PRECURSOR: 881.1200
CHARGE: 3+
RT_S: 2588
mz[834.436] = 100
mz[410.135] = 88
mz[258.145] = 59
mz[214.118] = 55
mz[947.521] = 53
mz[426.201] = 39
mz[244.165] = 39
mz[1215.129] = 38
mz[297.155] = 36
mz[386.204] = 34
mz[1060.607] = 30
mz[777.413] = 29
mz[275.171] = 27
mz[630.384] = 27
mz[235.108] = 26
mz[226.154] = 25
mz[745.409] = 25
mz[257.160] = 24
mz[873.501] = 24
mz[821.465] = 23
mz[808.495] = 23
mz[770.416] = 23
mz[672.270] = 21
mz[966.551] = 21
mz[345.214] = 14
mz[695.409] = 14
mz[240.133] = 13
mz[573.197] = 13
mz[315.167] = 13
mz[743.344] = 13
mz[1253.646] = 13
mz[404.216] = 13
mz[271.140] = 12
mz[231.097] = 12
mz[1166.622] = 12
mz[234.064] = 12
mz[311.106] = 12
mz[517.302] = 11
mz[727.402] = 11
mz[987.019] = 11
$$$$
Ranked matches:
#1 [Carbamyl]-AVTELGRPVAESWNSQKDLLEQK: 0.90
Modified residues: carbamylation on the N-terminus
Chemical formula: C114H185N33O39
Matched intensity: 44%
Organism: Homo sapiens
Measured neutral mass: 2640.338 Da
Labelled peaks: y2 = 275.17 | y3 = 404.22 | y4 = 517.30 | y5 = 630.38 | y6 = 745.41 | y7 = 873.50 | b2 = 214.12 | b3 = 315.17 | b7 = 770.42 | b9 = 966.55 | b11 = 1166.62 | b12 = 1253.65 | y2-H2O = 257.16 | y2-NH3 = 258.15 | y3-H2O = 386.20 | y6-H2O = 727.40 | b3-H2O = 297.16 | b4-H2O = 426.20 | internal TE = 231.10

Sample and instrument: The origin of the sample is Homo sapiens. Sample details: material: lung tissue; clinical group: adjacent non-tumor lung; method: label-free LC-MS/MS, Q Exactive, basic reversed-phase fractionation; fraction: bRPLC fraction 02. Enzyme used for proteolysis: trypsin. These are HCD spectra.